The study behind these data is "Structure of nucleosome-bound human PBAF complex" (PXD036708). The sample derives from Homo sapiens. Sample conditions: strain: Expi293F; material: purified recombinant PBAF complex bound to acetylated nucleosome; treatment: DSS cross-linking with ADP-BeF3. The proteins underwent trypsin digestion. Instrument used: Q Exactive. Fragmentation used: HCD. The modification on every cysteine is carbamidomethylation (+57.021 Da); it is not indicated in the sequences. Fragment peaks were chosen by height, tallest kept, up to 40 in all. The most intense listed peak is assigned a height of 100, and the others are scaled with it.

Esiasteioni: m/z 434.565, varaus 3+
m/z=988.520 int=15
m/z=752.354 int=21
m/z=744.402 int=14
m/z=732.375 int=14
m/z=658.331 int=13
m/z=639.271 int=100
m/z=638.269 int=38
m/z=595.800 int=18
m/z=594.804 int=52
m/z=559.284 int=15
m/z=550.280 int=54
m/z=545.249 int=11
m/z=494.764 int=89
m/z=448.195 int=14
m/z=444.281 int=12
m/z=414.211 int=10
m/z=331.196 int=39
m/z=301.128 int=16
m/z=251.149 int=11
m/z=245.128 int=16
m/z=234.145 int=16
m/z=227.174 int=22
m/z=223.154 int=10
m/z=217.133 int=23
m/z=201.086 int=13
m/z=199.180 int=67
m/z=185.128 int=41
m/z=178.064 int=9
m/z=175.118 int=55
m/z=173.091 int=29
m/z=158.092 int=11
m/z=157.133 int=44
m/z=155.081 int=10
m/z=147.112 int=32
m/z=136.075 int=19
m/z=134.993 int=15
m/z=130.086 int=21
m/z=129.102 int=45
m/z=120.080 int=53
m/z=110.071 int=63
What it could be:
1) IAEPFYHLPSK, probability 0.99
Molecular formula: C63H92N14O16; Intensity explained: 67%; Bonds covered: 8 of 10; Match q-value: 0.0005; Protein's organism: Homo sapiens; Termini: one end was not made by the enzyme; Residues the ladder does not order: P4-F5, Y6-H7
Interpreted peaks:
ion	m/z
y8^2	494.764
imm(H)	110.071
y9-H2O^2	550.280
imm(F)	120.080
y10^2	594.804
y1-H2O	129.102
a2	157.133
b2	185.128
y3	331.196
y1	147.112
int. AE-CO	173.091
int. PF-CO	217.133
y1-NH3	130.086
imm(Y)	136.075
int. YH	301.128
y2	234.145
int. PF	245.128
y9^2	559.284
y8	988.520
int. FYH	448.195
y6	744.402
int. AE	201.086
int. PFYHL	658.331
y4	444.281
int. PFYH	545.249
int. HL	251.149
int. HL-CO	223.154
int. YHL	414.211